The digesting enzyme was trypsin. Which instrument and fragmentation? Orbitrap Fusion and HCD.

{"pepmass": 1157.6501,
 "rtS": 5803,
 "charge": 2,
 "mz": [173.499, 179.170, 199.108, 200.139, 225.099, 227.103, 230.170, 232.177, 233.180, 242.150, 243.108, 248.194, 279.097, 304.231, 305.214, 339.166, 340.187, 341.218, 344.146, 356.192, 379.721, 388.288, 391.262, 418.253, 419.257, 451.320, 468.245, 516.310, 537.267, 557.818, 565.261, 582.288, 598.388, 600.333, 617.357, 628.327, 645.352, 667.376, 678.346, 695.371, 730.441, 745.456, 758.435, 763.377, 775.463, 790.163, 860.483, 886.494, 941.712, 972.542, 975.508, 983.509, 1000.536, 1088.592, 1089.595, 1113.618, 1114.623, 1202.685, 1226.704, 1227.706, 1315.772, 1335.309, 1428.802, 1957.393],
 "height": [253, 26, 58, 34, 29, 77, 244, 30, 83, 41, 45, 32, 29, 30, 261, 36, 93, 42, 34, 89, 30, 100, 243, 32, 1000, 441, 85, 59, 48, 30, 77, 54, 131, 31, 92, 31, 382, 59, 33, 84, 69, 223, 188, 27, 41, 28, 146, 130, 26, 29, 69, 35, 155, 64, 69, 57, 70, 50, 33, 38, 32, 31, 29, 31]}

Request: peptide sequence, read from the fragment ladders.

The precursor at m/z 1157.6501, charge 2+, has a neutral mass of 2313.286 Da.

Reading from the C-terminal end, the y series starts at water plus a proton (19.018):
y1 451.320: +432.302 = K(+304.21)
y2 598.388: +147.068 = F
y3 745.456: +147.068 = F
y4 860.483: +115.027 = D
y5 975.508: +115.025 = D
y6 1088.592: +113.084 = L/I
y? 1428.802: +340.210 = an unresolved gap
Intact peptide (MH+) less the final y ion: 885.49 = an unresolved gap

Here is the b series, read from the N-terminus and starting from a proton (1.007):
b1 419.257: +418.250 = N with the terminal +304.21
b2 516.310: +97.053 = P
b3 645.352: +129.042 = E
b4 758.435: +113.083 = L/I
b5 886.494: +128.059 = Q
b6 1000.536: +114.042 = N
b7 1113.618: +113.082 = L/I
b8 1226.704: +113.086 = L/I

Peptide matched to the spectrum: (+304.21)-NPELQNLLLDDFFK(+304.21), computed mass 2313.287 Da. The steps do not tell L from I, so the letters chosen there are not shown by the ladders.

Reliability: confident, 99%
Fragment ions: 199.108 = int. PE-CO | 227.103 = int. PE | 242.150 = int. LQ | 243.108 = int. QN | 305.214 = tag ion | 340.187 = int. PEL | 341.218 = int. NLL | 344.146 = int. LDD | 356.192 = int. LQN | 391.262 = a1 | 419.257 = b1 | 451.320 = y1 | 468.245 = int. PELQ | 516.310 = b2 | 582.288 = int. PELQN | 598.388 = y2 | 617.357 = a3 | 628.327 = b3-NH3 | 645.352 = b3 | 695.371 = int. PELQNL | 730.441 = a4 | 745.456 = y3 | 758.435 = b4 | 860.483 = y4 | 886.494 = b5 | 972.542 = a6 | 975.508 = y5 | 983.509 = b6-NH3 | 1000.536 = b6 | 1088.592 = y6 | 1089.595 = y6 isotope | 1113.618 = b7 | 1114.623 = b7 isotope | 1226.704 = b8 | 1227.706 = b8 isotope | 1428.802 = y9